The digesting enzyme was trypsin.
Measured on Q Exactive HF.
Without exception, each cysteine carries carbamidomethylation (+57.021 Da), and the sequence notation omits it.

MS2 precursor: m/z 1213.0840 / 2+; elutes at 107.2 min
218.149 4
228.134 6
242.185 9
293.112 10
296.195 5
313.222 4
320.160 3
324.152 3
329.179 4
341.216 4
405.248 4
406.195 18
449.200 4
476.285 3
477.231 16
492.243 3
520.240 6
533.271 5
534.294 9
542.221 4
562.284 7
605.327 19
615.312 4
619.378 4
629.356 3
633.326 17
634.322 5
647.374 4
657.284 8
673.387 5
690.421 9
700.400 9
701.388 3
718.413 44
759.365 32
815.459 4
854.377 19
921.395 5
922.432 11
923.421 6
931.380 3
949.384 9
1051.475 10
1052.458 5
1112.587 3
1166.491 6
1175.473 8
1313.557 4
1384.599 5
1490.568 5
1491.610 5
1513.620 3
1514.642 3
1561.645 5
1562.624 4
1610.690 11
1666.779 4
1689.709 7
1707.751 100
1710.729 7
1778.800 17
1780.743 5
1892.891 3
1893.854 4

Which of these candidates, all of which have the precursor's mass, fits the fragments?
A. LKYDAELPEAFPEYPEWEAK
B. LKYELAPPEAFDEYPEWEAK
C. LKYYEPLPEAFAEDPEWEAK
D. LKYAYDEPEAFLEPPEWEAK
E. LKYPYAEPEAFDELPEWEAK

LKYELAPPEAFDEYPEWEAK, option B.

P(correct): 0.99
What each peak is:
  218.149 y2
  533.271 y4
  759.365 y6
  922.432 y7
  1051.475 y8
  1166.491 y9
  1313.557 y10
  657.284 y10++
  1384.599 y11
  1513.620 y12
  1610.690 y13
  1707.751 y14
  854.377 y14++
  1778.800 y15
  242.185 b2
  405.248 b3
  534.294 b4
  647.374 b5
  718.413 b6
  815.459 b7
  1112.587 b10
  1666.779 b14
  1892.891 b16
  329.179 y3-H2O
  629.356 b5-H2O
  700.400 b6-H2O
  701.388 b6-NH3
  619.378 a5
  293.112 int. YE
  324.152 int. PPE
  406.195 int. YEL
  477.231 int. YELA
  542.221 int. PEWE